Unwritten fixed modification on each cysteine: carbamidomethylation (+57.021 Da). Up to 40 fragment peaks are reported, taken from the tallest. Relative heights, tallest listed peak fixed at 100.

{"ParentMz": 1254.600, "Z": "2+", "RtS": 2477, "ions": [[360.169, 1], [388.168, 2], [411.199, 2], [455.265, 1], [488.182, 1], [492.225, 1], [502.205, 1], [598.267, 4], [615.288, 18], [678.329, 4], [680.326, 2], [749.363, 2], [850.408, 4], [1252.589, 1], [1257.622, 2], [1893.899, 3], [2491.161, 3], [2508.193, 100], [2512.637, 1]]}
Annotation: y4 = 492.225; y6 = 678.329; y7 = 749.363; y8 = 850.408; y12 = 1252.589; y18 = 1893.899; b3 = 388.168; b4 = 502.205; b5 = 615.288; b5-NH3 = 598.267; a3 = 360.169; p = 2508.193
Likeliest peptide: NLCNIPCSALLSSDITASVNCAK (fairly high)
Formula: C102H174N30O37S3 | Intensity explained: 92% | Bonds covered: 8 of 22 | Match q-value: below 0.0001 | Protein: Lysozyme C (LYZ, P00698) | Location: 92-114 | Organism: Gallus gallus | Neutral mass: 2507.185 Da

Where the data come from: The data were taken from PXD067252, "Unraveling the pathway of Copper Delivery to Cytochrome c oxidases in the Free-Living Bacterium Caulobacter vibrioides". The sample material stems from Caulobacter vibrioides NA1000. Recorded for this sample: strain: NA1000; material: whole cells. Enzymatic digestion was performed using trypsin. MS/MS acquired on timsTOF Pro.